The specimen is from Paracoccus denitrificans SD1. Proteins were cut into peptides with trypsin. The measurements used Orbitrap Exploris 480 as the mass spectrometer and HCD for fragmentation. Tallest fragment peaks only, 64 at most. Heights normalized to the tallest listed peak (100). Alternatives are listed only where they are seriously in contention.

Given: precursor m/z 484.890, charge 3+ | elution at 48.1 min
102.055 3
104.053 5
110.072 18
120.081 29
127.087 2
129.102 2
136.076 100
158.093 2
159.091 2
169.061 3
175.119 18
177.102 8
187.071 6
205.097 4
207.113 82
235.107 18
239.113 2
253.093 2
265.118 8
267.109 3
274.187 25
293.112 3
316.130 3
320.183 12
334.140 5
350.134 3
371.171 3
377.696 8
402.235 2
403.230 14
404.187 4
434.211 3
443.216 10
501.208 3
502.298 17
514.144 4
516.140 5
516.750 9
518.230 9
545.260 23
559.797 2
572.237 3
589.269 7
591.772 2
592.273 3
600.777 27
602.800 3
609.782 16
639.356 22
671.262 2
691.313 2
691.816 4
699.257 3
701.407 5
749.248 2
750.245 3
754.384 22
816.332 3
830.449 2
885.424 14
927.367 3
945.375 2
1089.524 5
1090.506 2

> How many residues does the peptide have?
It has 12 residues.

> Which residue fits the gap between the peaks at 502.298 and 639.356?
They sit 137.058 apart, and that matches histidine (H) (residue mass 137.059).

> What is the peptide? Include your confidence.
1) AYEGFMDHVEVR (confident, 99%)

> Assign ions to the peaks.
immonium Y (136.076) | a2 (207.113) | immonium F (120.081) | y10-H2O 2+ (600.777) | y2 (274.187) | y9 2+ (545.260) | y6 (754.384) | y5 (639.356) | y1 (175.119) | immonium H (110.072) | b2 (235.107) | y4 (502.298) | y10 2+ (609.782) | y3 (403.230) | y7 (885.424) | y5 2+ (320.183) | y7 2+ (443.216) | y8 2+ (516.750) | y6 2+ (377.696) | internal-GF-CO (177.102) | internal-YE-CO (265.118) | internal-EG (187.071) | internal-EGF (334.140) | immonium M (104.053) | internal-GF (205.097) | y11 2+ 13C (691.816) | internal-EGF-H2O (316.130) | immonium E (102.055) | internal-YE (293.112) | internal-YEG (350.134) | internal-EG-H2O (169.061) | y7-H2O 2+ (434.211) | y1-NH3 (158.093) | y11 2+ (691.313) | internal-DH (253.093)

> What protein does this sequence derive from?
Methionine--tRNA ligase (metG, A1B3P3), residues 444 to 455.

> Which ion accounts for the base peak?
The peak at m/z 136.076 comes from immonium Y, that is, the immonium ion of tyrosine.

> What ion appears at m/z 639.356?
Ion y5 is the peak at m/z 639.356: the last 5 residues (HVEVR), charge 1+.